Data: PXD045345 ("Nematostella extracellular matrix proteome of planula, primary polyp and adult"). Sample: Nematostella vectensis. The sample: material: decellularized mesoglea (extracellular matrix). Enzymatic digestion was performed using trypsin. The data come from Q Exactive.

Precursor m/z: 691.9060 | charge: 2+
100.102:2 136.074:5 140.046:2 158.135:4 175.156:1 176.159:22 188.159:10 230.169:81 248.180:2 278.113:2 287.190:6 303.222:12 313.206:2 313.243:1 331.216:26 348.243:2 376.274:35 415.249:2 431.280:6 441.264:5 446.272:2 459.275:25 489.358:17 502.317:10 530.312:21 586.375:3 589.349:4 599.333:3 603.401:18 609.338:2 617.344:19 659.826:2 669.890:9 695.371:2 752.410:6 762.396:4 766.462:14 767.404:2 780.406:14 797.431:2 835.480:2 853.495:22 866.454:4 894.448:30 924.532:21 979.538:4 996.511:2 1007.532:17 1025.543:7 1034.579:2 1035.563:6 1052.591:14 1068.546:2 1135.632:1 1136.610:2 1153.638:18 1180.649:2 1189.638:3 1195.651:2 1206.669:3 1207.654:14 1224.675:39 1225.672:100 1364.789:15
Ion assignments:
mz,ion
136.07,imm(Y)
230.17,whole tag
278.11,internal-YN
303.22,a1
331.22,b1
376.27,y1
431.28,a2
441.26,b2-H2O
459.28,b2
489.36,y2
502.32,a3
530.31,b3
586.38,y3-NH3
589.35,a4
599.33,b4-H2O
603.40,y3
617.34,b4
752.41,a5
762.40,b5-H2O
766.46,y4
780.41,b5
835.48,y5-H2O
853.50,y5
866.45,a6
894.45,b6
924.53,y6
979.54,a7
1007.53,b7
1034.58,y7-H2O
1035.56,y7-NH3
1052.59,y7
ID: (tmt)-TQASYNLK(tmt) (99%)
Molecular formula: C56[13C]8H105N13[15N]2O18
Explained intensity: 61%
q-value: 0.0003
Observed mass: 1381.797 Da
Stretches of unproven order: none